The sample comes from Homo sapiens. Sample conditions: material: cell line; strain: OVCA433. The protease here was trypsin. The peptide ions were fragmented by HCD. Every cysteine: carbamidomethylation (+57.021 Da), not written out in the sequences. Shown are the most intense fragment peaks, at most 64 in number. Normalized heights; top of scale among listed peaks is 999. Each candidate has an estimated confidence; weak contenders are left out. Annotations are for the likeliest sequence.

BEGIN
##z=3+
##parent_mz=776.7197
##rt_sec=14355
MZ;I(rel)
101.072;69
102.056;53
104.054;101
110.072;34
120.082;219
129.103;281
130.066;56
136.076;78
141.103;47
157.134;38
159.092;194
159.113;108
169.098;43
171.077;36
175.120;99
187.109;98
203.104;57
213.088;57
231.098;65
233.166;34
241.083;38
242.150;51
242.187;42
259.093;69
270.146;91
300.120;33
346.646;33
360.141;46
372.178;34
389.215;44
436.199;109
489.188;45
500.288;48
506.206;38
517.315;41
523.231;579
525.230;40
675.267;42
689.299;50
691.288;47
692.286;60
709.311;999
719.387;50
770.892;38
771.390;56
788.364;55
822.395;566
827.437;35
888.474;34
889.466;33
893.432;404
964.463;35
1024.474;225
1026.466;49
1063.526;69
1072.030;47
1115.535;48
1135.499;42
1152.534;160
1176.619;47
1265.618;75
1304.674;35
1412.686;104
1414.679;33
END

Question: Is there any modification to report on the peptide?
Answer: No modifications to list.

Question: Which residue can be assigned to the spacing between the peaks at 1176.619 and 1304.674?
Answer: Peak-to-peak difference 128.055; matches glutamine (Q), residue mass 128.059.

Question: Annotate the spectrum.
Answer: y1+ = 175.12 | y3+ = 436.20 | y4+ = 523.23 | y5+ = 709.31 | y6+ = 822.40 | y7+ = 893.43 | y8+ = 1024.47 | y9+ = 1152.53 | y10+ = 1265.62 | y11+ = 1412.69 | y12++ = 770.89 | y13++ = 827.44 | b2+ = 187.11 | b7+ = 788.36 | b9+ = 1063.53 | b10+ = 1176.62 | b11+ = 1304.67 | y4-NH3+ = 506.21 | y5-NH3+ = 692.29 | y5-NH3++ = 346.65 | y9-NH3+ = 1135.50 | b2-H2O+ = 169.10 | b3-H2O+ = 270.15 | a2+ = 159.11 | internal TE-CO = 203.10 | internal TE-H2O = 213.09 | internal TE = 231.10 | internal EE-H2O = 241.08 | internal LQ = 242.15 | internal LK = 242.19 | internal EE = 259.09 | internal TEE = 360.14 | internal EEL = 372.18 | internal TEEE = 489.19 | internal KFLQ = 517.32 | Imm-Q = 101.07 | Imm-E = 102.06 | Imm-M = 104.05 | Imm-F = 120.08 | Imm-W = 159.09 | y12++ M+1 = 771.39

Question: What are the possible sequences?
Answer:
  VSTEEELKFLQMALWSCTR: 99%

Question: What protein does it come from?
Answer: E3 ubiquitin-protein ligase RNF213 (RNF213, Q63HN8), residues 3778 to 3796.